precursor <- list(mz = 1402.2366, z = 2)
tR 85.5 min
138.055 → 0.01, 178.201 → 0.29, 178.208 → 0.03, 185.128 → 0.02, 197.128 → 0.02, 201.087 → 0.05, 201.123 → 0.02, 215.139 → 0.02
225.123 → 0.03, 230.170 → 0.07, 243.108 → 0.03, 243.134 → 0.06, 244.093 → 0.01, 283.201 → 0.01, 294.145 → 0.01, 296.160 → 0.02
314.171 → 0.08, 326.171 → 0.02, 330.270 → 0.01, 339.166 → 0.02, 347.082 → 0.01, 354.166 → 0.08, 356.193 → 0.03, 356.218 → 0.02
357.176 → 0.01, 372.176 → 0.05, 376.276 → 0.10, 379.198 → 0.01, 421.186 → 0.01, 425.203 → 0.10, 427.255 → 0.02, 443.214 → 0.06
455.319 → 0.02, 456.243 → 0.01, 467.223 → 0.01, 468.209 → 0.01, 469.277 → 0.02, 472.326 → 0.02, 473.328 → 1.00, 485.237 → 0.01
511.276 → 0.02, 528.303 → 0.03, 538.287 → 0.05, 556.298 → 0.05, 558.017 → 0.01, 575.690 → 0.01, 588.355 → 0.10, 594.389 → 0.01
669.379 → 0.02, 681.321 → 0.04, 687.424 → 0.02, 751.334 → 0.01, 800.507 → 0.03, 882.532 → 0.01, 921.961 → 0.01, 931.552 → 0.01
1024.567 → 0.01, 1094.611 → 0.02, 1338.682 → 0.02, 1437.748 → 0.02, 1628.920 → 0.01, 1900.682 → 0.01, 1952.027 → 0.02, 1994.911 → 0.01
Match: ELEALIQNLENVVEDYMLVDPK(+229.16) (confidence 99%)
PTMs: a TMT 6/10/11-plex tag on K22
Mass error: +0.8 ppm
Source protein: Vigilin (Hdlbp, Q8VDJ3)
Protein's organism: Mus musculus
Measured neutral mass: 2802.459 Da
Peak identities: AL internal 185.13, EA internal 201.09, a(2)+ 215.14, b(2)-H2O+ 225.12, intact tag 230.17, QN internal 243.11, b(2)+ 243.13, EN internal 244.09, LEA-H2O internal 296.16, LEA internal 314.17, NLE-H2O internal 339.17, b(3)-H2O+ 354.17, IQN internal 356.19, NLE internal 357.18, b(3)+ 372.18, y(1)+ 376.28, b(4)-H2O+ 425.20, LEAL internal 427.26, b(4)+ 443.21, y(2)-H2O+ 455.32, LENV internal 456.24, LIQN internal 469.28, y(2)+ 473.33, QNLE internal 485.24, a(5)+ 528.30, b(5)-H2O+ 538.29, b(5)+ 556.30, y(3)+ 588.36, b(6)+ 669.38, y(4)+ 687.42, y(5)+ 800.51, y(6)+ 931.55, b(9)+ 1024.57, y(7)+ 1094.61, y(9)+ 1338.68, y(10)+ 1437.75

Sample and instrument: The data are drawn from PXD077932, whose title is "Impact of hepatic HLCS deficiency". The sample was obtained from Mus musculus. Experimental condition: run type: fraction series; material: liver; genotype: Hlcs floxed; time: 24 h fasted; tmt mix: eGFP-injected control and iCre-injected Hlcs liver knockout; fraction: 1. The peptides result from digestion with trypsin. The peptide ions were fragmented by HCD; the mass spectrometer was Orbitrap Fusion Lumos.